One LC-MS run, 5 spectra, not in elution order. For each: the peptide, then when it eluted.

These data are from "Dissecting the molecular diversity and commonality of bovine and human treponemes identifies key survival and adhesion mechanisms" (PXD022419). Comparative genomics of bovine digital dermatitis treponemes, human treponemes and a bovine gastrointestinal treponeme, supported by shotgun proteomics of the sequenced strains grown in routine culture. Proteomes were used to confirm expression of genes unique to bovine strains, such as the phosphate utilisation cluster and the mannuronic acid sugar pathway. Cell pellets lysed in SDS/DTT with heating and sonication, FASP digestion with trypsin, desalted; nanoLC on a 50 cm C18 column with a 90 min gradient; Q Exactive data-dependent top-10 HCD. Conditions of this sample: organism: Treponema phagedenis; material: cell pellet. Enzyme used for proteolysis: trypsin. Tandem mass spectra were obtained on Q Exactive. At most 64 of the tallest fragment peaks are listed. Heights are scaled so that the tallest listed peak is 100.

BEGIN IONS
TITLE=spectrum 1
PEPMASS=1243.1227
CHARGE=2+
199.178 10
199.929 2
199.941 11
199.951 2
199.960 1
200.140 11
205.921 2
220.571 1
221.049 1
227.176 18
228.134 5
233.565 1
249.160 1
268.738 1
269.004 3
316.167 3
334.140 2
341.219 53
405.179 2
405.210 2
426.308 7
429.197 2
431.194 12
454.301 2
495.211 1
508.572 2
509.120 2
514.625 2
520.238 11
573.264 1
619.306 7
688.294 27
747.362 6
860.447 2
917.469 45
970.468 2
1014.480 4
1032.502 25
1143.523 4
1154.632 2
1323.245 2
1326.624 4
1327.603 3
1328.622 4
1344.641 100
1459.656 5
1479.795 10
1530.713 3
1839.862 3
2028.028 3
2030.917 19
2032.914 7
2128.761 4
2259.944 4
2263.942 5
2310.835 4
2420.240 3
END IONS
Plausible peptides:
* LLNIPAFDAADPSQN[Deamidated]GLQVDNSGK (confidence 0.99)
Labelled peaks:
- a2, 199.178
- internal-LN-28, 200.140
- b2, 227.176
- internal-LN, 228.134
- internal-PAF, 316.167
- internal-AFD, 334.140
- b3, 341.219
- internal-AFDA, 405.179
- y4, 405.210
- a4, 426.308
- internal-PAFD, 431.194
- b4, 454.301
- y5, 520.238
- internal-PAFDAA, 573.264
- y6, 619.306
- y7, 747.362
- y8, 860.447
- y9, 917.469
- y10-18, 1014.480
- y10, 1032.502
- y11-17, 1143.523
- y13-18, 1326.624
- y13-17, 1327.603
- y13, 1344.641
- y14, 1459.656
- y15, 1530.713
tR = 68.3 min

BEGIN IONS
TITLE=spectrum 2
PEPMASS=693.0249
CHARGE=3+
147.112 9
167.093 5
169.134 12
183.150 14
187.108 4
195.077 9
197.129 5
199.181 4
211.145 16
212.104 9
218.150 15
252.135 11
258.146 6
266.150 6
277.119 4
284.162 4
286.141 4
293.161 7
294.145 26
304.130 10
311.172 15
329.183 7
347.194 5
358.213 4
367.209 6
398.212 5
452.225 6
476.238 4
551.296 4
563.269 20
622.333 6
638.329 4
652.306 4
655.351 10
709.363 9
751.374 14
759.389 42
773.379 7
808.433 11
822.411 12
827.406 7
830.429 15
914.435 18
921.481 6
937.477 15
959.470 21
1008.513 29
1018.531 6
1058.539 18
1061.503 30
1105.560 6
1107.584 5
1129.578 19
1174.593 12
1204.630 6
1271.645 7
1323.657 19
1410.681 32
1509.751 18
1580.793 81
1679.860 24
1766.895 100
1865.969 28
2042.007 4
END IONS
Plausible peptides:
* NPVSVAVSH[Carbamidomethyl]AVEAPVSEEAK (confidence 0.90)
Labelled peaks:
- y1, 147.112
- internal-PV-28, 169.134
- internal-VS, 187.108
- b2-17, 195.077
- internal-PV, 197.129
- b2, 212.104
- y2, 218.150
- internal-SVA, 258.146
- internal-PVS-18, 266.150
- internal-PVS, 284.162
- b3-18, 293.161
- b3-17, 294.145
- b3, 311.172
- y3-18, 329.183
- y3, 347.194
- internal-AVSH[Carbamidomethyl], 452.225
- y4, 476.238
- y5, 563.269
- y7, 759.389
- y8, 830.429
- y9, 959.470
- y10, 1058.539
- y11, 1129.578
- y12, 1323.657
- y13, 1410.681
- y14, 1509.751
- y15, 1580.793
- y16, 1679.860
- y17, 1766.895
- y18, 1865.969
tR = 44.3 min

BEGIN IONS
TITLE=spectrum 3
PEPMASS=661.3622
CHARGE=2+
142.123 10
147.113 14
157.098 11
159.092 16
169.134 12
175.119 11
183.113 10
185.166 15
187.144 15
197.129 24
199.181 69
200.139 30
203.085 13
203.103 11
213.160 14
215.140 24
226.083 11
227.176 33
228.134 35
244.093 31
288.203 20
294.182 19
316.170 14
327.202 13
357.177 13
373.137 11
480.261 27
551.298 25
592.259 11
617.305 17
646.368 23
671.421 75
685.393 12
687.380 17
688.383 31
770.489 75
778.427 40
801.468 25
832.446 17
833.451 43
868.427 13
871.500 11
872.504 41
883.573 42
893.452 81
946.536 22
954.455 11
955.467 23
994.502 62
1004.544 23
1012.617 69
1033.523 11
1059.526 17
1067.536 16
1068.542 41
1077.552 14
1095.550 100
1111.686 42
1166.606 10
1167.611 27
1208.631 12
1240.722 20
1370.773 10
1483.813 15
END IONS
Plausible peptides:
* ILTTN[Deamidated]GGLAWFK (confidence 0.99)
Labelled peaks:
- y1, 147.113
- imm W, 159.092
- a2, 199.181
- b2, 227.176
- internal-GGL, 228.134
- y2, 294.182
- y3, 480.261
- y4, 551.298
- y7, 778.427
- y8, 893.452
- y9, 994.502
- y10, 1095.550
- y11, 1208.631
tR = 67.0 min

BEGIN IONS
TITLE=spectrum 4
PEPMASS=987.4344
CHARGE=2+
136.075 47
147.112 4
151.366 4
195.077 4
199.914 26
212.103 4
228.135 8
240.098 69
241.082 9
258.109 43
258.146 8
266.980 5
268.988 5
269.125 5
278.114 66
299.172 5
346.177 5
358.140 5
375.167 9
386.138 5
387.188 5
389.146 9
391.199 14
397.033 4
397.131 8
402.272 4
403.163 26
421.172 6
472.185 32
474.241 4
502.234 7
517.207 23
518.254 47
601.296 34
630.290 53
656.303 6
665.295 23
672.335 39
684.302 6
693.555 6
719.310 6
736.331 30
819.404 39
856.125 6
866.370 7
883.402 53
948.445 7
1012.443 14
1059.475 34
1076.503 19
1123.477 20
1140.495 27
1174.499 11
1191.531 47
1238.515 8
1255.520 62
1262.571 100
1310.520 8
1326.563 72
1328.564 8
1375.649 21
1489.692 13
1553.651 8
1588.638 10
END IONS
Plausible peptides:
* EQYNLAN[Deamidated]QEFAM[Oxidation]NQEK (confidence 0.99)
Labelled peaks:
- imm Y, 136.075
- y1, 147.112
- internal-NL, 228.135
- b2-18, 240.098
- b2-17, 241.082
- b2, 258.109
- y2-18, 258.146
- internal-YN, 278.114
- internal-NLA, 299.172
- y3-17, 387.188
- internal-YNL, 391.199
- b3-18, 403.163
- b3, 421.172
- b4-18, 517.207
- y4, 518.254
- y5-64, 601.296
- b5-18, 630.290
- y5, 665.295
- y6-64, 672.335
- y6-17, 719.310
- y6, 736.331
- y7-64, 819.404
- y7-17, 866.370
- y7, 883.402
- y8-64, 948.445
- y8, 1012.443
- y9-64, 1076.503
- y9-17, 1123.477
- y9, 1140.495
- y10-64, 1191.531
- b10, 1238.515
- y10, 1255.520
- y11-64, 1262.571
- y11, 1326.563
- y12-64, 1375.649
- y13-64, 1489.692
tR = 44.1 min

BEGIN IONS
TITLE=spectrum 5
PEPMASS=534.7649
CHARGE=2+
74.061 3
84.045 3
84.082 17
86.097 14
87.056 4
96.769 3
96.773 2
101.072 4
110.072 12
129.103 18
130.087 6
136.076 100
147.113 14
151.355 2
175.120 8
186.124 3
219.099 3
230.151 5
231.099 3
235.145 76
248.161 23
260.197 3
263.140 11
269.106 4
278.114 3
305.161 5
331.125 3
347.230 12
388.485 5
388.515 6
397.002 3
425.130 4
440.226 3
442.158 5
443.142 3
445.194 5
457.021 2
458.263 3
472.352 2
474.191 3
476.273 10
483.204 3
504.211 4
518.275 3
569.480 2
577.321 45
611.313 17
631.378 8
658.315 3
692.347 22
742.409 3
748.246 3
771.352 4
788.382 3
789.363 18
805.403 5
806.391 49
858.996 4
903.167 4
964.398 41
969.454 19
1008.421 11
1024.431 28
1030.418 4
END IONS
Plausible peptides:
* VYNN[Deamidated]TEVTK (confidence 0.99)
Labelled peaks:
- imm T, 74.061
- imm E-18, 84.045
- imm K-17, 84.082
- imm N, 87.056
- y1-18, 129.103
- y1-17, 130.087
- imm Y, 136.076
- y1, 147.113
- y2-18, 230.151
- internal-TE, 231.099
- a2, 235.145
- y2, 248.161
- b2, 263.140
- internal-YN, 278.114
- internal-NN[Deamidated]T, 331.125
- y3, 347.230
- internal-N[Deamidated]TEV, 445.194
- y4-18, 458.263
- y4, 476.273
- y5, 577.321
- y6, 692.347
- y7-18, 788.382
- y7-17, 789.363
- y7, 806.391
- y8, 969.454
tR = 22.1 min